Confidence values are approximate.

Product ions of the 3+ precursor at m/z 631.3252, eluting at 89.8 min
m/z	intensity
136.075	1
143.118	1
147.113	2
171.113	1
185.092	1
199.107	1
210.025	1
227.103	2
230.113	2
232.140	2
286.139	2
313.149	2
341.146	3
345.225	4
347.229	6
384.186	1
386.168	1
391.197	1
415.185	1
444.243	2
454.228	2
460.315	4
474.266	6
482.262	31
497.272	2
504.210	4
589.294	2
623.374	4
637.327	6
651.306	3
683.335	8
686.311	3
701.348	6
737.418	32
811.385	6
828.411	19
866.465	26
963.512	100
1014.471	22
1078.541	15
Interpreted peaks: y(1) = 147.113 | y(3) = 347.229 | y(4) = 460.315 | y(5) = 623.374 | y(6) = 737.418 | y(7) = 866.465 | y(8) = 963.512 | y(8)^2+ = 482.262 | y(9) = 1078.541 | b(4) = 444.243 | b(7) = 701.348 | b(5)-H2O = 497.272 | b(7)-H2O = 683.335 | int. GL-CO = 143.118 | int. GL = 171.113 | int. PE-CO = 199.107 | int. PE = 227.103 | int. TQ = 230.113 | int. GLD = 286.139 | int. PEN = 341.146 | int. NYL = 391.197 | int. EGLD = 415.185 | int. PENY = 504.210 | imm(Y) = 136.075
Potential peptides:
- ITQTAEGLDPENYLSIK, 99%
Monoisotopic mass: 1890.9575 Da | Precursor mass error: -2.0 ppm | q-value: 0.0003 | Measured neutral mass: 1890.954 Da

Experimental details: The sample was taken from Homo sapiens. Experimental condition: clinical group: ovarian cancer metastasis; extract: ECM enrichment, urea solubilization, trypsin digest. enzyme=trypsin. Which instrument? Q Exactive.